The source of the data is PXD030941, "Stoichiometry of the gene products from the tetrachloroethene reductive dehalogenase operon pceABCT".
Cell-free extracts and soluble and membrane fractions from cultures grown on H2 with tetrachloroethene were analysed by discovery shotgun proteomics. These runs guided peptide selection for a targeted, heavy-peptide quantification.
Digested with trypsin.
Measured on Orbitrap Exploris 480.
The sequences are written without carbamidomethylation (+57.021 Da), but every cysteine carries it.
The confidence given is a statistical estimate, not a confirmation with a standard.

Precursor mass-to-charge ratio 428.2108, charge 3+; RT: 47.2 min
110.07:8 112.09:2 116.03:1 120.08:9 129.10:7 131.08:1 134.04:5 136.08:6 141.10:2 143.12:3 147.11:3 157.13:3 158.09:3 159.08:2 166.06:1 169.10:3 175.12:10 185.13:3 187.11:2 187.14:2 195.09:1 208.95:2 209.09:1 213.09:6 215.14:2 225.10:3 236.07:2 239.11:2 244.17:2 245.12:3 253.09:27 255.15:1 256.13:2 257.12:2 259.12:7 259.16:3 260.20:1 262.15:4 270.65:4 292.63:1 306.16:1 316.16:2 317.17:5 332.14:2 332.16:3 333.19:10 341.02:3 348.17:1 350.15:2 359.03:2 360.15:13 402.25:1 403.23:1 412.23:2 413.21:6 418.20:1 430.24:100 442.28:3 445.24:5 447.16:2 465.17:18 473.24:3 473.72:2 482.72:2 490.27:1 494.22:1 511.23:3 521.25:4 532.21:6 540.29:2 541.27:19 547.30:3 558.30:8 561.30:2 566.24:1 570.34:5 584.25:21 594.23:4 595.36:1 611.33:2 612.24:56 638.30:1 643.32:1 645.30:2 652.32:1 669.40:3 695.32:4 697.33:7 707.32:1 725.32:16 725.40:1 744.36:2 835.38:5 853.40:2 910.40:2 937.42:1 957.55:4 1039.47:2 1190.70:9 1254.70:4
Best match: DHPDFIQPASR (confidence 99%)
Mass error: +0.3 ppm | Share of listed intensity explained: 70% | Bonds covered: 9 of 10 | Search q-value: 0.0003 | Precursor neutral mass: 1281.611 Da | Residues whose order the peaks leave open: D1-H2
Fragment assignments: 175.12: y1, 262.15: y2, 333.19: y3, 430.24: y4, 558.30: y5, 253.09: b2, 350.15: b3, 465.17: b4, 612.24: b5, 725.32: b6, 158.09: y1-NH3, 245.12: y2-NH3, 316.16: y3-NH3, 412.23: y4-H2O, 413.21: y4-NH3, 540.29: y5-H2O, 541.27: y5-NH3, 270.65: y5-H2O^2, 332.14: b3-H2O, 447.16: b4-H2O, 594.23: b5-H2O, 835.38: b7-H2O, 225.10: a2, 584.25: a5, 697.33: a6, 131.08: internal-AS-CO, 141.10: internal-PA-CO, 159.08: internal-AS, 169.10: internal-PA, 213.09: internal-PD, 256.13: internal-PAS, 360.15: internal-PDF, 473.24: internal-PDFI, 110.07: Imm-H, 112.09: Imm-R-NH3, 120.08: Imm-F